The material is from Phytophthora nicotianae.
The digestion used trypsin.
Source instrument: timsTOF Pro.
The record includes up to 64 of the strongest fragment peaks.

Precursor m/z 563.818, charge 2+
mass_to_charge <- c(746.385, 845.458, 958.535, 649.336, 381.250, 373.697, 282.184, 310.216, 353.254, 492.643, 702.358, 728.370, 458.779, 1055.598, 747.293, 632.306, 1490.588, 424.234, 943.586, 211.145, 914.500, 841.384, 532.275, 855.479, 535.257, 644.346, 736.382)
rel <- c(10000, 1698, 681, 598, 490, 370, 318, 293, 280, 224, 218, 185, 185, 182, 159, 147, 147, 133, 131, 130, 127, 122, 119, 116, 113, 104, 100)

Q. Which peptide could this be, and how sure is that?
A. {"APLVPFETPR": "99%"}

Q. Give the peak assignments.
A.
m/z 649.336: y5
m/z 746.385: y6
m/z 373.697: y6++
m/z 845.458: y7
m/z 958.535: y8
m/z 1055.598: y9
m/z 282.184: b3
m/z 381.250: b4
m/z 855.479: b8
m/z 632.306: y5-NH3
m/z 728.370: y6-H2O
m/z 353.254: a4
m/z 211.145: int. PL
m/z 310.216: int. PLV

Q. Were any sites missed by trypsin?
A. Count: 0.

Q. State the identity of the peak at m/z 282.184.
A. The m/z 282.184 peak is b3, meaning the first 3 residues (APL), charge 1+.

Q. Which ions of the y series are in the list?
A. y5, y6, y7, y8 and y9.